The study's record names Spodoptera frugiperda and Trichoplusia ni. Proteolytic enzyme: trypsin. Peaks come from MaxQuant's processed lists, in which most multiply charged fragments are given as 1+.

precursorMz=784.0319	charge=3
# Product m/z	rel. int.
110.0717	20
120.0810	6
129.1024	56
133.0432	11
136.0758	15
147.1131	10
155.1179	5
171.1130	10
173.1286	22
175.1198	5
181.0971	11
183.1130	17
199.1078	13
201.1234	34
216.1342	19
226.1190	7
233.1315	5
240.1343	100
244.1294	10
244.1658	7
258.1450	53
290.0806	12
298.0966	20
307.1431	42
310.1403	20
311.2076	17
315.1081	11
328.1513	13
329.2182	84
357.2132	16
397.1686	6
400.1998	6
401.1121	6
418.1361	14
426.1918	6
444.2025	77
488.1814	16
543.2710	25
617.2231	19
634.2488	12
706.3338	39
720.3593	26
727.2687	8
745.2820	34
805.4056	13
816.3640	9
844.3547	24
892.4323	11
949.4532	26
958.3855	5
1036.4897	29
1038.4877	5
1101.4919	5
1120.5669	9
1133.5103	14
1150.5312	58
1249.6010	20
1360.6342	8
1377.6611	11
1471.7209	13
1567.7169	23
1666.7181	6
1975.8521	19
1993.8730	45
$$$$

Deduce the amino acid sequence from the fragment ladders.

The 3+ precursor ion, m/z 784.0319, has neutral mass 2349.074 Da.

y series, C-terminal end first, starting from the mass of water plus a proton (19.018):
y1 147.1131: +128.0953 = K
y2 307.1431: +160.0300 = C(+57.02)
y3 444.2025: +137.0594 = H
y4 543.2710: +99.0685 = V
y5 706.3338: +163.0628 = Y
y6 805.4056: +99.0718 = V
y7 892.4323: +87.0267 = S
y8 949.4532: +57.0209 = G
y9 1036.4897: +87.0365 = S
y10 1150.5312: +114.0415 = N
y11 1249.6010: +99.0698 = V
y12 1377.6611: +128.0601 = Q
y14 1666.7181: +289.0570 = a gap that could be C(+57.02) + E
y? 1993.8730: +327.1549 = an unassigned stretch
Subtracting the last y ion from MH+: 356.21 = an unassigned stretch

b ladder as read from the N-terminus, with a proton (1.007) as the base:
b2 201.1234: +200.1161 = a gap that could be L/I + S, or T + V
b3 258.1450: +57.0216 = G
b4 357.2132: +99.0682 = V
b? 1101.4919: +744.2787 = an unassigned stretch

These singly charged ions give only part of the sequence: {200.1161}GV{327.1549}{289.0570}QVNSGSVYVHC(cam)K.

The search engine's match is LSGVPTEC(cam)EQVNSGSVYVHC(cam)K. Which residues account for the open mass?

- LS: calculated 200.116, observed 200.1161
- PTE: calculated 327.143, observed 327.1549
- C(cam)E: calculated 289.073, observed 289.0570
Peptide mass: 2349.073 Da (calculated).

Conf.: 99%
Annotation: 110.0717 = H immonium; 129.1024 = y1-H2O; 133.0432 = C(cam) immonium; 136.0758 = Y immonium; 147.1131 = y1; 171.1130 = internal PT-CO; 173.1286 = a2; 181.0971 = internal PT-H2O; 183.1130 = b2-H2O; 199.1078 = internal PT; 201.1234 = b2; 226.1190 = internal SGV-H2O; 240.1343 = b3-H2O; 244.1294 = internal SGV; 258.1450 = b3; 290.0806 = internal EC(cam); 298.0966 = internal HC(cam); 307.1431 = y2; 310.1403 = internal PTE-H2O; 328.1513 = internal PTE; 329.2182 = a4; 357.2132 = b4; 397.1686 = internal VHC(cam); 400.1998 = internal YVH; 418.1361 = internal C(cam)EQ; 426.1918 = y3-H2O; 444.2025 = y3; 488.1814 = internal PTEC(cam); 543.2710 = y4; 617.2231 = internal PTEC(cam)E; 706.3338 = y5; 745.2820 = internal PTEC(cam)EQ; 805.4056 = y6; 892.4323 = y7; 949.4532 = y8; 1036.4897 = y9; 1101.4919 = b10; 1133.5103 = y10-NH3; 1150.5312 = y10; 1249.6010 = y11; 1360.6342 = y12-NH3; 1377.6611 = y12; 1666.7181 = y14; 1975.8521 = y17-H2O; 1993.8730 = y17